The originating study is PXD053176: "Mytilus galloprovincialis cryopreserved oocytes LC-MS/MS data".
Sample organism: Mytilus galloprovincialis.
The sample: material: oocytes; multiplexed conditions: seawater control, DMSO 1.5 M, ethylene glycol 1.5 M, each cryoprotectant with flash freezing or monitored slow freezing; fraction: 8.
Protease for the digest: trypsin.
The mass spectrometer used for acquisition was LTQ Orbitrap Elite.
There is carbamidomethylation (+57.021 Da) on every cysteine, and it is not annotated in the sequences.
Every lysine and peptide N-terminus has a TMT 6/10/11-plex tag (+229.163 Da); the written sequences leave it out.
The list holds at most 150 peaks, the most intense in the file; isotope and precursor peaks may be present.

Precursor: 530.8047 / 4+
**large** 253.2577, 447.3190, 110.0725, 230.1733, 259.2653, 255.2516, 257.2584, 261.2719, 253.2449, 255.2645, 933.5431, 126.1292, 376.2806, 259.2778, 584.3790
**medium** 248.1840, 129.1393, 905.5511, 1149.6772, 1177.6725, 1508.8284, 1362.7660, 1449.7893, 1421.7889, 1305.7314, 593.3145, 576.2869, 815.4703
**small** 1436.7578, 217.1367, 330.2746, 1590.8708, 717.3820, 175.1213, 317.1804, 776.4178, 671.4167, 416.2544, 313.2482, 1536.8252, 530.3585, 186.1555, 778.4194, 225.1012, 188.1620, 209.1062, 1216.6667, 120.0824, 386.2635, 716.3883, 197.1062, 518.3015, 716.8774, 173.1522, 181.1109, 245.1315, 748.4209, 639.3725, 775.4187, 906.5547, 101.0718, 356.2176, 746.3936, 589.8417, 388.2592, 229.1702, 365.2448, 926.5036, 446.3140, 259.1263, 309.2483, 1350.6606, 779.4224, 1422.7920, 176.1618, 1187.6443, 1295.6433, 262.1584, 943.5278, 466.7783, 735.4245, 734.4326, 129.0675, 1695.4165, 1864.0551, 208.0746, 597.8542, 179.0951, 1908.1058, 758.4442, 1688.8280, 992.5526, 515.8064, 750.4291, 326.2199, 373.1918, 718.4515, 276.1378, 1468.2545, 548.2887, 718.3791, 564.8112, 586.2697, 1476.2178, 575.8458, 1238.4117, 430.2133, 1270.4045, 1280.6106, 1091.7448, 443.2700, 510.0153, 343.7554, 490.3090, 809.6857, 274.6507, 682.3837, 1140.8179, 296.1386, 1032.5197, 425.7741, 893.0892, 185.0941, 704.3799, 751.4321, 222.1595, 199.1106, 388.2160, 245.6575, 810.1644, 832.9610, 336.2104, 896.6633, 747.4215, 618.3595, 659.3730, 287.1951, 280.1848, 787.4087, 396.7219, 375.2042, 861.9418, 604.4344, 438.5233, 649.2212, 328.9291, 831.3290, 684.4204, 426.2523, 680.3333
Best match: WCKPFQGSSHAK
Confidence: 0.90
Alternative assignments: none
PTMs: only the fixed ones | Molecular formula: C88[13C]12H153N22[15N]3O23S | Error: +13.7 ppm | Share of listed intensity explained: 44% | Bonds covered: 11 of 11 | Protein: Small ribosomal subunit protein uS12 (MGAL_10B005683, A0A8B6DVT2) | Protein's organism: Mytilus galloprovincialis | Neutral mass: 2119.190 Da
Ion assignments: 376.28: y1; 447.32: y2; 584.38: y3; 671.42: y4; 336.21: y4^2; 758.44: y5; 815.47: y6; 943.53: y7; 1187.64: y9; 416.25: b1; 576.29: b2; 933.54: b3; 515.81: b4^2; 1177.67: b5; 1305.73: b6; 1362.77: b7; 1449.79: b8; 1536.83: b9; 926.50: y7-NH3; 716.39: b8-H2O^2; 388.26: a1; 548.29: a2; 905.55: a3; 1149.68: a5; 1421.79: a8; 1508.83: a9; 296.14: int SHA; 373.19: int PFQ; 430.21: int PFQG; 101.07: imm Q; 110.07: imm H; 120.08: imm F; 230.17: tag ion; 126.13: reporter ion; 129.14: reporter ion; 906.55: a3+i; 1422.79: a8+i